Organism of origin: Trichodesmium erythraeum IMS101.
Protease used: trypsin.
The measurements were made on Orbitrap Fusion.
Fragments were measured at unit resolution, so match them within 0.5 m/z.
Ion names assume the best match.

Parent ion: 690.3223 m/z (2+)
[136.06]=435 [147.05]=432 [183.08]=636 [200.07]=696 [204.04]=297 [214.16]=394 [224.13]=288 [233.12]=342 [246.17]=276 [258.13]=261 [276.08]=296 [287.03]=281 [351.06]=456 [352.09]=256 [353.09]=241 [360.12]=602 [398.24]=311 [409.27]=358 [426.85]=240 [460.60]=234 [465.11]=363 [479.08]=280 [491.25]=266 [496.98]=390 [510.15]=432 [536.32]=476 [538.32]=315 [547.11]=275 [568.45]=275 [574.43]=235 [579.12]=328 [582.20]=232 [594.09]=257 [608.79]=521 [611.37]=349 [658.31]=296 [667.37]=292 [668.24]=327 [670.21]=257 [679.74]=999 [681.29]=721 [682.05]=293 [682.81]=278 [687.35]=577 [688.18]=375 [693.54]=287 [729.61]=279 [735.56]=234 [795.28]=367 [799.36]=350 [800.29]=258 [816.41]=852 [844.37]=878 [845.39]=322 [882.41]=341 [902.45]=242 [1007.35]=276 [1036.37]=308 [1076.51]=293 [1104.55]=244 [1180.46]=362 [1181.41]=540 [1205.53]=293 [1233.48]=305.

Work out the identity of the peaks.
| m/z | ion |
|---|---|
| 147.05 | y1 |
| 200.07 | b2 |
| 204.04 | y2 |
| 287.03 | b3 |
| 351.06 | y3 |
| 398.24 | y7++ |
| 465.11 | y4 |
| 547.11 | y11++ |
| 667.37 | y6 |
| 681.29 | precursor-H2O++ |
| 795.28 | y7 |
| 882.41 | y8 |
| 1036.37 | y10 |
| 1180.46 | y12 |
| 1233.48 | b13 |

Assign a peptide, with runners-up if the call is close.
AQSGPGSQAMNFGK
Reliability: very high